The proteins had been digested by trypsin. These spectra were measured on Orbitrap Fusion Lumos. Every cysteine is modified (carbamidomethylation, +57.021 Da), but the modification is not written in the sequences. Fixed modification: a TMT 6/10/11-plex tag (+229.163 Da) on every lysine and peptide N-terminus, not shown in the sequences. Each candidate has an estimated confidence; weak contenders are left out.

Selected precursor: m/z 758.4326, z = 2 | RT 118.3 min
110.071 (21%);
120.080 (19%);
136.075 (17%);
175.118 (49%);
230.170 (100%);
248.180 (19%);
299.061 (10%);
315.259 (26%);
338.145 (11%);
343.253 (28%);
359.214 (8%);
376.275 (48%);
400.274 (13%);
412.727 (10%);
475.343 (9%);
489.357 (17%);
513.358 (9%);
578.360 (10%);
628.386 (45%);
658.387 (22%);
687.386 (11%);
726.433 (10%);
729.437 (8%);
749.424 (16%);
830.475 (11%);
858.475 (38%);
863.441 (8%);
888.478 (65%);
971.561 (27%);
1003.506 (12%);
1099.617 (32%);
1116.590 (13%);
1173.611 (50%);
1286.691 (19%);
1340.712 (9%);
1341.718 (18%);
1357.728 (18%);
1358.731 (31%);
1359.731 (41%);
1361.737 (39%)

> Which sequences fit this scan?
LGLDTELQIER
Probability: 0.99
Competing matches: n/a

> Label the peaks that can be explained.
175.118 y1, 230.170 whole tag, 315.259 a1, 343.253 b1, 400.274 b2, 513.358 b3, 628.386 b4, 658.387 y5, 729.437 b5, 749.424 precursor-H2O 2+, 830.475 a6, 858.475 b6, 888.478 y7, 971.561 b7, 1003.506 y8, 1099.617 b8, 1116.590 y9, 1173.611 y10

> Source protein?
peptidylprolyl isomerase (FKBP9, A0ABI7WEB9), residues 32 to 42.